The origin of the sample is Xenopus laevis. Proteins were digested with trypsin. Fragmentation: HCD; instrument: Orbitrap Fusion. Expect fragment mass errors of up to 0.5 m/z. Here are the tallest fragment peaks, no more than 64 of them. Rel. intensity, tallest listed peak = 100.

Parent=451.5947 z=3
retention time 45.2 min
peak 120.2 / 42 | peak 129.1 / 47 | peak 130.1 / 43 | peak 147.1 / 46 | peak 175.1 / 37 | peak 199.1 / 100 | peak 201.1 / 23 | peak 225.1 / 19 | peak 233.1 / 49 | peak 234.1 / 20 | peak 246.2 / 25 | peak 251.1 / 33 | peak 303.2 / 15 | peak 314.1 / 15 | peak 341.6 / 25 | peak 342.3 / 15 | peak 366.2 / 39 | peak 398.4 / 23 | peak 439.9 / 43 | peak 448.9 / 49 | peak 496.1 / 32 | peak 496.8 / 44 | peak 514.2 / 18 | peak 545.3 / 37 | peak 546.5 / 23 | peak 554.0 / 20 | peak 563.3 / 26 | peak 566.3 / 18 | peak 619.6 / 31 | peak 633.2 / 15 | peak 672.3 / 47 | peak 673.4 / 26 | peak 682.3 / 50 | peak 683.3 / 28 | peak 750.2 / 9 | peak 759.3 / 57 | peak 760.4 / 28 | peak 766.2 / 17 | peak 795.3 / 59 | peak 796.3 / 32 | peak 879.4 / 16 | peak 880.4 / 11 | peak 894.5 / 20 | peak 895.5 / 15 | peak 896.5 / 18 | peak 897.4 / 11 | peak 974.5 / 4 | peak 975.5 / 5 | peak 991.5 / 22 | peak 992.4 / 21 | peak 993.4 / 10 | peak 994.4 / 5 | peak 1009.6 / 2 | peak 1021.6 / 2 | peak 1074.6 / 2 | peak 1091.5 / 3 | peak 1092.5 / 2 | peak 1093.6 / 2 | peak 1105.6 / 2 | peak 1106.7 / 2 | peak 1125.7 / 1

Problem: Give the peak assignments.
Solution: immonium F (120.2); y1+ (175.1); a2+ (233.1); y5++ (341.6); y6++ (398.4); y8++ (496.1); y4+ (545.3); y5+ (682.3); y5+ iso1 (683.3); y6+ (795.3); y6+ iso1 (796.3); y7+ (894.5); y8-NH3+ (974.5); y8+ (991.5)

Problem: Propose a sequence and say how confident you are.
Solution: IFTPVLHQLER 99%